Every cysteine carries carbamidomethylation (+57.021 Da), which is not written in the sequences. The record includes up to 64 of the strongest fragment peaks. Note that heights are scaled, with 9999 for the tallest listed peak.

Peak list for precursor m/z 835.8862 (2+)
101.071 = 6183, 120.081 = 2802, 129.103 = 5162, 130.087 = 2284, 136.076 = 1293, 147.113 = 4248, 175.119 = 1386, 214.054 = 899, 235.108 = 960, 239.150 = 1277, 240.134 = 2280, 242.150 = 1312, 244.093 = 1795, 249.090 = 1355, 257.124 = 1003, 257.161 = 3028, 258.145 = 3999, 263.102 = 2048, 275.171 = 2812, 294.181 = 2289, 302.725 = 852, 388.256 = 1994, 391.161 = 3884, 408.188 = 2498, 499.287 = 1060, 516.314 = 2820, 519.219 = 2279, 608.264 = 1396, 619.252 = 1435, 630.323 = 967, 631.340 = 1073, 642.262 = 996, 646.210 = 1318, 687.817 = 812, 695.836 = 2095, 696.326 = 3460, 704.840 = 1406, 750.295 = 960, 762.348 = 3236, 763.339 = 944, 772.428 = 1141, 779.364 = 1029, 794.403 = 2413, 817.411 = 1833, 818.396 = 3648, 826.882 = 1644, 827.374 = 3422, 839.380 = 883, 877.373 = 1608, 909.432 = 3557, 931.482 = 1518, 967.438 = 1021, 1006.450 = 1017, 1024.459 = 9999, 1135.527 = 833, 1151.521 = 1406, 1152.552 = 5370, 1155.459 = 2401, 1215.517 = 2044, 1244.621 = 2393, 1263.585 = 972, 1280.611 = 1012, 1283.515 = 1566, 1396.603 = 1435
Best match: FDQQKN(deam)DYDQLQK (very strong)
Explained intensity: 73% | Cleavages seen: 11 of 12 | Source protein: Desmoplakin (DSP, P15924) | Taxon: Homo sapiens | Order not fixed by the main ion series: F1-D2
Fragment ions: 101.071 [Imm-Q] | 120.081 [Imm-F] | 129.103 [y(1)-H2O+] | 130.087 [y(1)-NH3+] | 136.076 [Imm-Y] | 147.113 [y(1)+] | 235.108 [a(2)+] | 242.150 [int(QL)] | 244.093 [int(DQ)] | 257.124 [int(QQ)] | 257.161 [y(2)-H2O+] | 258.145 [y(2)-NH3+] | 263.102 [b(2)+] | 275.171 [y(2)+] | 388.256 [y(3)+] | 391.161 [b(3)+] | 499.287 [y(4)-NH3+] | 516.314 [y(4)+] | 519.219 [b(4)+] | 631.340 [y(5)+] | 642.262 [b(10)++] | 695.836 [y(11)-H2O++] | 696.326 [y(11)-NH3++] | 704.840 [y(11)++] | 762.348 [b(6)+] | 794.403 [y(6)+] | 826.882 [parent-H2O++] | 827.374 [parent-NH3++] | 877.373 [b(7)+] | 909.432 [y(7)+] | 1006.450 [y(8)-H2O+] | 1024.459 [y(8)+] | 1135.527 [y(9)-NH3+] | 1152.552 [y(9)+] | 1155.459 [b(9)+] | 1263.585 [y(10)-NH3+] | 1280.611 [y(10)+] | 1283.515 [b(10)+] | 1396.603 [b(11)+]

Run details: The sample was taken from Homo sapiens. enzyme=trypsin. Frag. method: HCD.